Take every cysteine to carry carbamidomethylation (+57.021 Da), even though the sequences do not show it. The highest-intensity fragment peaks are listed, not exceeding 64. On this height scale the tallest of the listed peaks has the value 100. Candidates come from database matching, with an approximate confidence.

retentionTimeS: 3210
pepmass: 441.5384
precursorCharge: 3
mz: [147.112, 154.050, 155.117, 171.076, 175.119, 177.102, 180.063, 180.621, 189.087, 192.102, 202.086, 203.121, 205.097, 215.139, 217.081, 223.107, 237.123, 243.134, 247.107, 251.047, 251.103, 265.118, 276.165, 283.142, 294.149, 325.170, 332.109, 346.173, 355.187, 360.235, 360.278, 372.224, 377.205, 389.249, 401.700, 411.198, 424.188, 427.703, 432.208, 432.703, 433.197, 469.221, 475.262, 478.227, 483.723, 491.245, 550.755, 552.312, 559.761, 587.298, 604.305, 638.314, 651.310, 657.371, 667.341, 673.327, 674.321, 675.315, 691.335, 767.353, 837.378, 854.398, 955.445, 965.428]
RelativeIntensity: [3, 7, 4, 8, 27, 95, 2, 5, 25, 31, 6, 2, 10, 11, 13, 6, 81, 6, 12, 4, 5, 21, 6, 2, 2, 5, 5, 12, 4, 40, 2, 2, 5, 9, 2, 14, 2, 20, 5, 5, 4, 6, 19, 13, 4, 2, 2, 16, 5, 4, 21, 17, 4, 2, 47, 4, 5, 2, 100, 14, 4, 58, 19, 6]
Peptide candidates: {"GFYTYSEDGKR": 0.99}
Mods: none; Cleavages seen: 8 of 10; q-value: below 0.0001; Source protein: enoyl-CoA hydratase (B9G79_09875, A0A1Z3N8R3); Residues: 591-601; Species: Bdellovibrio bacteriovorus; Neutral mass: 1321.593 Da
Ions assigned:
m/z 175.119: y1 +R
m/z 360.235: y3 +GK
m/z 180.621: y3²⁺
m/z 475.262: y4 +D
m/z 604.305: y5 +E
m/z 691.335: y6 +S
m/z 346.173: y6²⁺
m/z 854.398: y7 +Y
m/z 427.703: y7²⁺
m/z 955.445: y8 +T
m/z 478.227: y8²⁺
m/z 559.761: y9²⁺ +Y
m/z 205.097: b2 +GF
m/z 673.327: y6-H2O
m/z 837.378: y7-NH3
m/z 469.221: y8-H2O²⁺
m/z 550.755: y9-H2O²⁺
m/z 177.102: a2
m/z 189.087: internal SE-CO
m/z 217.081: internal SE
m/z 223.107: internal YS-CO
m/z 237.123: internal YT-CO
m/z 247.107: internal YT-H2O
m/z 251.103: internal YS
m/z 265.118: internal YT
m/z 332.109: internal SED
Likely co-fragmented peptide: IEFNTEK [z=2] - y1 147.112, b2 243.134, y3 377.205, y4 491.245, y5 638.314, y6 767.353

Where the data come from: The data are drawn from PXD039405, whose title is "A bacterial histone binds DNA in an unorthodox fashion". The sample: organism: Bdellovibrio bacteriovorus; material: cells; extract: whole cell extract; method: Q Exactive, HCD, 120 min gradient. Digested with trypsin. The method of fragmentation was HCD.